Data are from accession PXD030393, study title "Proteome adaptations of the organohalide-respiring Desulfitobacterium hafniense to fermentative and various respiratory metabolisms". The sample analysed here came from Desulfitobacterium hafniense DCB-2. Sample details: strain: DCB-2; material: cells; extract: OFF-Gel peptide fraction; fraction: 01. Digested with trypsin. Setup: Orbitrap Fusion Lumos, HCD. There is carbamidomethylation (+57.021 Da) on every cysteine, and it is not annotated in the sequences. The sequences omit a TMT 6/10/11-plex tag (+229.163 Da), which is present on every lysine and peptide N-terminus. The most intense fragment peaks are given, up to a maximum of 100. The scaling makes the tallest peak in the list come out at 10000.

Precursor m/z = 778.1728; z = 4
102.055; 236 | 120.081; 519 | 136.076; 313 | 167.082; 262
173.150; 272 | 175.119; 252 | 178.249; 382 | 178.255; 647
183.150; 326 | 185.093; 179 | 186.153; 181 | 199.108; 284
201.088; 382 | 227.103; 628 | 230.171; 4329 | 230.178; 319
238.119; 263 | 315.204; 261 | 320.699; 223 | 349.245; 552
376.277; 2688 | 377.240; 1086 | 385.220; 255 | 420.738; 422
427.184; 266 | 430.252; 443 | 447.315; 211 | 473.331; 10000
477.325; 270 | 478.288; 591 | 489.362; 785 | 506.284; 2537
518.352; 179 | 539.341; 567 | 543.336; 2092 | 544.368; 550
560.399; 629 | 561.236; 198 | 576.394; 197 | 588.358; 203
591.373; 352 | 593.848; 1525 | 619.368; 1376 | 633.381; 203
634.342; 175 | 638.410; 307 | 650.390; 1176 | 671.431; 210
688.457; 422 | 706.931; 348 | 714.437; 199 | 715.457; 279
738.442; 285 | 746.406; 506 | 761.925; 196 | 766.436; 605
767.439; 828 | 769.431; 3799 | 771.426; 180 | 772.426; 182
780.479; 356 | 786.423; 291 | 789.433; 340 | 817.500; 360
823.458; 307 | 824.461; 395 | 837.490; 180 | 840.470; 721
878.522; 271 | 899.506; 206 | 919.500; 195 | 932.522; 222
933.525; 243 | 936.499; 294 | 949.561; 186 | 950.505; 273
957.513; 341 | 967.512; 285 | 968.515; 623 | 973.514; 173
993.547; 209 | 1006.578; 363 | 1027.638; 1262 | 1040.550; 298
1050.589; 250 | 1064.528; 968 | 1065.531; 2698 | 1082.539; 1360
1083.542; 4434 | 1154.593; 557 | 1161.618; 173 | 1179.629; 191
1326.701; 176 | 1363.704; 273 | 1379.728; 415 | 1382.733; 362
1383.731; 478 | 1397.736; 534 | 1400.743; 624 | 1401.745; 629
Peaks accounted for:
376.277  y1
489.362  y2
560.399  y3
688.457  y4
817.500  y5
1027.638  y7
430.252  b2
543.336  b3
769.431  b5
840.470  b6
1040.550  b8
1154.593  b9
671.431  y4-NH3
427.184  internal PEAE
561.236  internal PSM[Oxidation]TQ
102.055  Imm-E
230.171  tag ion
Suggested sequence: EALPEAEANLPSAPSM[Oxidation]TQPLEQALK
Estimated probability: 99%
Modifications: oxidation on M16; Molecular formula: C130[13C]8H227N31[15N]2O45S; Monoisotopic mass: 3108.6419 Da; Error: +6.5 ppm; Share of listed intensity explained: 27%; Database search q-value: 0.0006; Protein's organism: Desulfitobacterium hafniense